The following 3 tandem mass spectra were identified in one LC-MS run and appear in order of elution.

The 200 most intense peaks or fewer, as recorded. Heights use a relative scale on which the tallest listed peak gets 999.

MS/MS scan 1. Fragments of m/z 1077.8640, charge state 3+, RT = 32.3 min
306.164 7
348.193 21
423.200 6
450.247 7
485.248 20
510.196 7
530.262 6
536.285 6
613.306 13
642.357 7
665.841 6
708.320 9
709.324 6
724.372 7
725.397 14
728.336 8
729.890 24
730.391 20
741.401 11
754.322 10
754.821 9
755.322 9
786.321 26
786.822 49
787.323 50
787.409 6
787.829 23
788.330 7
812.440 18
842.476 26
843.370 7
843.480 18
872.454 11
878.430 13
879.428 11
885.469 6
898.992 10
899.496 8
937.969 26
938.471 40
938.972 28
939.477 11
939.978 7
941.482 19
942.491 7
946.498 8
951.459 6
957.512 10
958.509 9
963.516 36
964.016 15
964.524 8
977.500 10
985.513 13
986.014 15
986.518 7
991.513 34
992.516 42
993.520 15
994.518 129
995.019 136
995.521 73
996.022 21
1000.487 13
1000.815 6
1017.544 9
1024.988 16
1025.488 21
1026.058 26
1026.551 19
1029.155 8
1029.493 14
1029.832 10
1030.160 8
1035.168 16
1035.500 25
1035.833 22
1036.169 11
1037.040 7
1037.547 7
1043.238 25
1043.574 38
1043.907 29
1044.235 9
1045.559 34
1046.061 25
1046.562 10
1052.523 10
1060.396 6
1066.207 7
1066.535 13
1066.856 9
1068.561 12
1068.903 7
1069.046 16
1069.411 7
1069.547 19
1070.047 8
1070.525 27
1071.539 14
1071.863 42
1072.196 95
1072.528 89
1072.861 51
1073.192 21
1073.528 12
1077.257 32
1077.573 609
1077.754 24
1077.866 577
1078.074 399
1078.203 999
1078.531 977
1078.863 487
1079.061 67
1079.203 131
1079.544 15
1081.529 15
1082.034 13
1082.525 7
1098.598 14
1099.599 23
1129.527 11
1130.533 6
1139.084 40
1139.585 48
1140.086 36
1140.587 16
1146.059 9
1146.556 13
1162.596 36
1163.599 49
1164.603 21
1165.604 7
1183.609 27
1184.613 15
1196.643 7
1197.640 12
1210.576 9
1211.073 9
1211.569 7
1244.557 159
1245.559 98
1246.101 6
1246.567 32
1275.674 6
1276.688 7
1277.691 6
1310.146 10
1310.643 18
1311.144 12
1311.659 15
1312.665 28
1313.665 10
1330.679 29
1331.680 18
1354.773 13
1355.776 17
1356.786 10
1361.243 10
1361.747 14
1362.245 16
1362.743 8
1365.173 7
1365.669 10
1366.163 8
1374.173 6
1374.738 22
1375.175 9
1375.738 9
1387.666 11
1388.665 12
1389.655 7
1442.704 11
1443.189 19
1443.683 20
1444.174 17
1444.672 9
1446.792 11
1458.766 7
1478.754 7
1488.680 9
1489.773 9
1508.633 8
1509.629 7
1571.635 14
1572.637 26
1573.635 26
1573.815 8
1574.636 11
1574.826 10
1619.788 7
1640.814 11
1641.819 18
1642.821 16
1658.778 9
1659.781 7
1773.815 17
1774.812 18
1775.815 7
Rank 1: GREGPVQFEEDPFGLDKFLEEAKQHGGSK
Confidence in the match: 0.99
Monoisotopic mass: 3230.5633 Da
Share of listed intensity explained: 60%
Source protein: SNW domain-containing protein 1 (SNW1, Q13573)
Organism: Homo sapiens
Peak identities: y(4) at 348.193, y(5) at 485.248, y(6) at 613.306, y(7) at 741.401, y(8) at 812.440, y(9) at 941.482, y(10) at 1070.525, y(11) at 1183.609, y(12) at 1330.679, y(12)++ at 665.841, y(13) at 1458.766, y(13)++ at 729.890, y(14) at 1573.815, y(14)++ at 787.409, y(16)++ at 872.454, y(18)++ at 994.518, b(7) at 724.372, b(9) at 1000.487, b(10) at 1129.527, b(11) at 1244.557, b(13) at 1488.680, b(15) at 1658.778, b(16) at 1773.815, b(17)++ at 951.459, b(18)++ at 1024.988, b(19)++ at 1081.529, b(20)++ at 1146.059, b(21)++ at 1210.576, b(22)++ at 1246.101, b(23)++ at 1310.146, b(24)++ at 1374.173, b(25)++ at 1442.704, y(10)-H2O at 1052.523, y(12)-H2O at 1312.665, y(18)-H2O++ at 985.513, b(24)-H2O++ at 1365.173, p-H2O+++ at 1071.863, p-NH3+++ at 1072.196, p+++ at 1077.866, internal PFGLD at 530.262, y(13)++ isotope at 730.391, y(9) isotope at 942.491, y(18)-H2O++ isotope at 986.014, y(18)-H2O++ 2nd isotope at 986.518, y(18)++ isotope at 995.019, y(18)++ 2nd isotope at 995.521, y(18)++ 3rd isotope at 996.022, b(18)++ isotope at 1025.488, p-NH3+++ isotope at 1072.528, p-NH3+++ 2nd isotope at 1072.861, p-NH3+++ 3rd isotope at 1073.192, p+++ isotope at 1078.203, p+++ 2nd isotope at 1078.531, p+++ 3rd isotope at 1078.863, b(19)++ isotope at 1082.034, b(10) isotope at 1130.533, b(20)++ isotope at 1146.556, y(11) isotope at 1184.613, b(21)++ isotope at 1211.073, b(21)++ 2nd isotope at 1211.569, b(11) isotope at 1245.559, b(11) 2nd isotope at 1246.567, b(23)++ isotope at 1310.643, b(23)++ 2nd isotope at 1311.144, y(12)-H2O isotope at 1313.665, y(12) isotope at 1331.680, b(24)-H2O++ isotope at 1365.669, b(24)-H2O++ 2nd isotope at 1366.163, y(14) isotope at 1574.826, b(15) isotope at 1659.781, b(16) isotope at 1774.812, b(16) 2nd isotope at 1775.815

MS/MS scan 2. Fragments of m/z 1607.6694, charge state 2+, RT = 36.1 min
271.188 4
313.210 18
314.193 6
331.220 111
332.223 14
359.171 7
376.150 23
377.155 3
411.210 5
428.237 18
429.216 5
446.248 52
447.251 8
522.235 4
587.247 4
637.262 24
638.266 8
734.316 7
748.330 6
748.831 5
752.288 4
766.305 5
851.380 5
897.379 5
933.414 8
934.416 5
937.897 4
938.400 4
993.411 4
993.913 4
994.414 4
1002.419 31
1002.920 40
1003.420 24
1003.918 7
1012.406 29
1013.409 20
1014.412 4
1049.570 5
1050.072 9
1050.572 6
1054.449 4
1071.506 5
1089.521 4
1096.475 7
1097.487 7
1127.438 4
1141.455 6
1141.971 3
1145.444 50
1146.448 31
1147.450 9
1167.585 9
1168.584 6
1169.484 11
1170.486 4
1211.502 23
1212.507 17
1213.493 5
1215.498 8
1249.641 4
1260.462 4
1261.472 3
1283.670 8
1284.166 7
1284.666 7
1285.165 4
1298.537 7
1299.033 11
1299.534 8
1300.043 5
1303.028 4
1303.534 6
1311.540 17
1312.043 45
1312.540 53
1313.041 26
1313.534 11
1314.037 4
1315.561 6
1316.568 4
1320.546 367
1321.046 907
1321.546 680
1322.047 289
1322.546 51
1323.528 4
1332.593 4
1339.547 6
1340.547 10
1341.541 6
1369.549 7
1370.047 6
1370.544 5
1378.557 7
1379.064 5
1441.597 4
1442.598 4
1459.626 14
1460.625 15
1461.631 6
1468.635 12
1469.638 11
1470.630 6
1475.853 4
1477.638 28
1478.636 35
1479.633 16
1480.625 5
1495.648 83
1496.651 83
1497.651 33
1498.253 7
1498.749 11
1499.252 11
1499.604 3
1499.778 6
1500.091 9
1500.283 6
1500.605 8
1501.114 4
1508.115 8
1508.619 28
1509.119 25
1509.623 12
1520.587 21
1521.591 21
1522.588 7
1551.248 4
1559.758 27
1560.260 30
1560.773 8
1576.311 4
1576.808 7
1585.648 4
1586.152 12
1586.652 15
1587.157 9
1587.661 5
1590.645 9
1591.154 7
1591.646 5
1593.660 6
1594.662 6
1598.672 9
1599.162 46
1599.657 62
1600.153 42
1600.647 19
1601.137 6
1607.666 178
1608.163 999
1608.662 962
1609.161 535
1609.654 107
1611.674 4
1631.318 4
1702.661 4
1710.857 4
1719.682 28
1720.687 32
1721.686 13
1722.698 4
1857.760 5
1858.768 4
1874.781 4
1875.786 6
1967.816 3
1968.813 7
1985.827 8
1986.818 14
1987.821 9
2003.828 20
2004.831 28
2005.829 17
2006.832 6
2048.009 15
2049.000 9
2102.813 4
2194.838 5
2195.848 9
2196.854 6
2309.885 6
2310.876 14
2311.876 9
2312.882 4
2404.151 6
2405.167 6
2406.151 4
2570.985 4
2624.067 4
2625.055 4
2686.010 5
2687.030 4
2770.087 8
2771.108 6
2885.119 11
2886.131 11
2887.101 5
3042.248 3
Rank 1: AQPYDPNFYDETYDYGGFTMMFDDRR
Confidence in the match: 0.90
Monoisotopic mass: 3213.3121 Da
Share of listed intensity explained: 52%
Source protein: Heterogeneous nuclear ribonucleoprotein K (HNRNPK, P61978)
Organism: Homo sapiens
Peak identities: y(2) at 331.220, y(3) at 446.248, y(11) at 1332.593, y(12) at 1495.648, y(15) at 1874.781, y(15)++ at 937.897, y(16) at 2003.828, y(16)++ at 1002.419, y(18)++ at 1141.455, y(21)++ at 1320.546, y(24)++ at 1508.115, b(8) at 933.414, b(9) at 1096.475, b(10) at 1211.502, b(11) at 1340.547, b(12) at 1441.597, b(14) at 1719.682, y(2)-H2O at 313.210, y(2)-NH3 at 314.193, y(3)-H2O at 428.237, y(3)-NH3 at 429.216, y(8)-NH3 at 1054.449, y(11)-NH3 at 1315.561, y(12)-H2O at 1477.638, y(13)-NH3 at 1593.660, y(15)-NH3 at 1857.760, y(16)-H2O at 1985.827, y(16)-NH3 at 1986.818, y(16)-H2O++ at 993.411, y(21)-H2O++ at 1311.540, y(21)-NH3++ at 1312.043, y(22)-NH3++ at 1369.549, y(24)-NH3++ at 1499.604, b(11)-NH3 at 1323.528, b(14)-NH3 at 1702.661, p-H2O++ at 1598.672, p-NH3++ at 1599.162, p++ at 1607.666, internal PNF at 359.171, internal PYD at 376.150, internal PNFY at 522.235, internal PYDPN at 587.247, internal PNFYD at 637.262, internal PYDPNF at 734.316, internal PNFYDE at 766.305, y(2) isotope at 332.223, internal PYD isotope at 377.155, y(3) isotope at 447.251, internal PNFYD isotope at 638.266, b(8) isotope at 934.416, y(15)++ isotope at 938.400, y(16)-H2O++ isotope at 993.913, y(16)-H2O++ 2nd isotope at 994.414, y(16)++ isotope at 1002.920, y(16)++ 2nd isotope at 1003.420, y(16)++ 3rd isotope at 1003.918, b(9) isotope at 1097.487, b(10) isotope at 1212.507, y(21)-NH3++ isotope at 1312.540, y(21)-NH3++ 2nd isotope at 1313.041, y(21)-NH3++ 3rd isotope at 1313.534, y(11)-NH3 isotope at 1316.568, y(21)++ isotope at 1321.046, y(21)++ 2nd isotope at 1321.546, y(21)++ 3rd isotope at 1322.047, b(11) isotope at 1341.541, y(22)-NH3++ isotope at 1370.047, y(22)-NH3++ 2nd isotope at 1370.544, b(12) isotope at 1442.598, y(12)-H2O isotope at 1478.636, y(12)-H2O 2nd isotope at 1479.633, y(12)-H2O 3rd isotope at 1480.625, y(12) isotope at 1496.651, y(12) 2nd isotope at 1497.651, y(13)-NH3 isotope at 1594.662, p-NH3++ isotope at 1599.657, p-NH3++ 2nd isotope at 1600.153, p-NH3++ 3rd isotope at 1600.647, b(14) isotope at 1720.687, b(14) 2nd isotope at 1721.686, b(14) 3rd isotope at 1722.698, y(15)-NH3 isotope at 1858.768, y(15) isotope at 1875.786, y(16)-NH3 isotope at 1987.821, y(16) isotope at 2004.831, y(16) 2nd isotope at 2005.829, y(16) 3rd isotope at 2006.832

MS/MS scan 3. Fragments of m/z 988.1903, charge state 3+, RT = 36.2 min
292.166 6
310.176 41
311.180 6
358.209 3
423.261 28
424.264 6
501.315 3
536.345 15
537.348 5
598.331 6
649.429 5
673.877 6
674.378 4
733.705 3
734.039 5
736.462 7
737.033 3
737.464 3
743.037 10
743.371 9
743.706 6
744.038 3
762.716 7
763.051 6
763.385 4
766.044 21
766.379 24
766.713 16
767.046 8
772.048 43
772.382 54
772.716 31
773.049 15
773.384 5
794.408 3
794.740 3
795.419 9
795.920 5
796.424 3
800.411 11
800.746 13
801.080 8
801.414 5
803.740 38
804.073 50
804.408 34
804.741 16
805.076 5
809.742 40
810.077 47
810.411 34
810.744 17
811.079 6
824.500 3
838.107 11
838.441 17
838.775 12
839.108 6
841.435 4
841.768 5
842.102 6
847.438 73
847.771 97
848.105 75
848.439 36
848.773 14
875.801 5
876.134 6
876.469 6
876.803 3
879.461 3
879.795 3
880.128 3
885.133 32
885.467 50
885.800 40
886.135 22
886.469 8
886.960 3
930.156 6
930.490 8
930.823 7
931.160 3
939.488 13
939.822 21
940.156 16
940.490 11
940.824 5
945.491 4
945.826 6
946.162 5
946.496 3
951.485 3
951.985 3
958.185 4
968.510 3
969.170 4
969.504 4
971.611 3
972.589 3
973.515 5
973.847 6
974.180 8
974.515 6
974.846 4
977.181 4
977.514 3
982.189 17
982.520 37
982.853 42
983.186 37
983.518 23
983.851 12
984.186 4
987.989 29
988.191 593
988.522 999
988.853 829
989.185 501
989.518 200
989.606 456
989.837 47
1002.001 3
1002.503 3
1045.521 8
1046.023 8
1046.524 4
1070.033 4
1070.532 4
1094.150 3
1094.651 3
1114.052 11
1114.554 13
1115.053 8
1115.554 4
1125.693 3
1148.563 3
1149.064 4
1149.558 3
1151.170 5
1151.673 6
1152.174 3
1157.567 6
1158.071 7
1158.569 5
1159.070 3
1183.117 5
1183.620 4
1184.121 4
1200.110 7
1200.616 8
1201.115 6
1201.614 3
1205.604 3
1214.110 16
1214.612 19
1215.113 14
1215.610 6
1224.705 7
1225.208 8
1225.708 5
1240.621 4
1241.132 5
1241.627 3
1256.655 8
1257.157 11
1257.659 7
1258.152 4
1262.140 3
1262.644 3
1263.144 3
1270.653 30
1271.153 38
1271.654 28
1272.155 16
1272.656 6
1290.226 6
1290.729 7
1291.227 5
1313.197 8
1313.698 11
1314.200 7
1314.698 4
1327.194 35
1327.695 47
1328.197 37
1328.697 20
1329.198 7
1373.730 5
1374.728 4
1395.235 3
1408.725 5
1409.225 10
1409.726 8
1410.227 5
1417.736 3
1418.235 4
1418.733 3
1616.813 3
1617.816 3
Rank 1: VNLRDLIFC(cam)LENERETSHSLLLYK
Confidence in the match: 0.99
Monoisotopic mass: 2961.5382 Da
Share of listed intensity explained: 63%
Source protein: Transcription initiation factor TFIID subunit 4 (TAF4, O00268)
Organism: Homo sapiens
Peak identities: y(2) at 310.176, y(3) at 423.261, y(4) at 536.345, y(5) at 649.429, y(6) at 736.462, y(11)++ at 673.877, y(13)++ at 795.419, y(17)++ at 1070.033, y(19)++ at 1183.117, y(20)++ at 1240.621, y(21)+++ at 879.461, b(5) at 598.331, b(7) at 824.500, b(11) at 1373.730, b(13) at 1616.813, b(15)++ at 951.485, b(16)++ at 1002.001, b(17)++ at 1045.521, b(18)++ at 1114.052, b(19)++ at 1157.567, b(20)++ at 1214.110, b(21)++ at 1270.653, b(22)++ at 1327.194, b(23)++ at 1408.725, y(2)-H2O at 292.166, b(19)-H2O++ at 1148.563, b(20)-NH3++ at 1205.604, b(21)-NH3++ at 1262.140, p-H2O+++ at 982.189, p-NH3+++ at 982.520, p+++ at 988.191, y(2) isotope at 311.180, y(3) isotope at 424.264, y(4) isotope at 537.348, y(11)++ isotope at 674.378, y(6) isotope at 737.464, y(13)++ isotope at 795.920, y(13)++ 2nd isotope at 796.424, y(21)+++ isotope at 879.795, y(21)+++ 2nd isotope at 880.128, b(15)++ isotope at 951.985, p-NH3+++ isotope at 982.853, p-NH3+++ 2nd isotope at 983.186, p-NH3+++ 3rd isotope at 983.518, p+++ isotope at 988.522, p+++ 2nd isotope at 988.853, p+++ 3rd isotope at 989.185, b(16)++ isotope at 1002.503, b(17)++ isotope at 1046.023, b(17)++ 2nd isotope at 1046.524, y(17)++ isotope at 1070.532, b(18)++ isotope at 1114.554, b(18)++ 2nd isotope at 1115.053, b(18)++ 3rd isotope at 1115.554, b(19)-H2O++ isotope at 1149.064, b(19)-H2O++ 2nd isotope at 1149.558, b(19)++ isotope at 1158.071, b(19)++ 2nd isotope at 1158.569, b(19)++ 3rd isotope at 1159.070, y(19)++ isotope at 1183.620, y(19)++ 2nd isotope at 1184.121, b(20)++ isotope at 1214.612, b(20)++ 2nd isotope at 1215.113, b(20)++ 3rd isotope at 1215.610, y(20)++ isotope at 1241.132, y(20)++ 2nd isotope at 1241.627, b(21)-NH3++ isotope at 1262.644, b(21)-NH3++ 2nd isotope at 1263.144, b(21)++ isotope at 1271.153, b(21)++ 2nd isotope at 1271.654, b(21)++ 3rd isotope at 1272.155, b(22)++ isotope at 1327.695, b(22)++ 2nd isotope at 1328.197, b(22)++ 3rd isotope at 1328.697, b(11) isotope at 1374.728, b(23)++ isotope at 1409.225, b(23)++ 2nd isotope at 1409.726, b(23)++ 3rd isotope at 1410.227, b(13) isotope at 1617.816

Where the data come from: Biological source: Homo sapiens. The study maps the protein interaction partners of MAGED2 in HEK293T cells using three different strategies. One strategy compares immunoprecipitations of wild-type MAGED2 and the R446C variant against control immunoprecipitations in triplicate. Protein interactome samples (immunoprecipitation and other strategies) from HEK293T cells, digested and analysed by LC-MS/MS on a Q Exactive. Sample details: strain: HEK293T; material: cells; treatment: control immunoprecipitation. Cleaved with trypsin. The peptide ions were fragmented by HCD.